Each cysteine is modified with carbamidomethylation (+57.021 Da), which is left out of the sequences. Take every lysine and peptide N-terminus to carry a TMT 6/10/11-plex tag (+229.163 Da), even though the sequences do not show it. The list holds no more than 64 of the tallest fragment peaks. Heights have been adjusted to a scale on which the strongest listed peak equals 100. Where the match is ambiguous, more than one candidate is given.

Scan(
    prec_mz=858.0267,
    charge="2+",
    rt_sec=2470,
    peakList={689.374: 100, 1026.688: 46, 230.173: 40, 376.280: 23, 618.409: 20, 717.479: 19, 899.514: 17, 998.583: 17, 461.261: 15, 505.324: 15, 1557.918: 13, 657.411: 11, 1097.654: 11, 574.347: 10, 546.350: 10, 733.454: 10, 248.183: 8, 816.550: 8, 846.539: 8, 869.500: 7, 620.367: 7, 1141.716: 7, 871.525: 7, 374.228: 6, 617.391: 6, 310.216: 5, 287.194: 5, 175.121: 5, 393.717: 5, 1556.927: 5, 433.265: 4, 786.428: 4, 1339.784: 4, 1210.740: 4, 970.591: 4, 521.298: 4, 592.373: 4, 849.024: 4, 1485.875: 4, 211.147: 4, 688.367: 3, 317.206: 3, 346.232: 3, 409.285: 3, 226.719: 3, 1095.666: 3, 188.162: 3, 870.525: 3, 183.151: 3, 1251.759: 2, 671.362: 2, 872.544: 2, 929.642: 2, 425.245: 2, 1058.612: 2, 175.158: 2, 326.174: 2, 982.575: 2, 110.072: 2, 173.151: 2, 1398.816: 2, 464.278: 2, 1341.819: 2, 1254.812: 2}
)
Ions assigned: 376.280: y1 | 505.324: y2 | 618.409: y3 | 717.479: y4 | 816.550: y5 | 929.642: y6 | 1026.688: y7 | 1141.716: y8 | 1254.812: y9 | 287.194: b1 | 374.228: b2 | 461.261: b3 | 574.347: b4 | 689.374: b5 | 786.428: b6 | 899.514: b7 | 998.583: b8 | 1097.654: b9 | 1210.740: b10 | 1339.784: b11 | 671.362: b5-H2O | 346.232: a2 | 433.265: a3 | 546.350: a4 | 871.525: a7 | 970.591: a8 | 849.024: p-H2O^2 | 183.151: internal PL-CO | 211.147: internal PL | 310.216: internal PLV | 326.174: internal IDP | 409.285: internal PLVV | 425.245: internal DPLV | 230.173: intact tag
Hits:
1) GSSIDPLVVLEK 0.99
Modified residues: only the fixed ones
Elemental formula: C72[13C]8H137N15[15N]2O23
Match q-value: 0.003
Source protein: Probable protein phosphatase 2C 80 (At5g66720, Q9LVQ8)
Taxon: Arabidopsis thaliana
Order not fixed by the main ion series: none

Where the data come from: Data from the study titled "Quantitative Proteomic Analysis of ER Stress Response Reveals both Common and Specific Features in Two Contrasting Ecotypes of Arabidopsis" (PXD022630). organism=Arabidopsis thaliana. Sample conditions: material: whole seedlings. Cleaved with trypsin. Spectra were acquired by HCD fragmentation; the instrument was Q Exactive.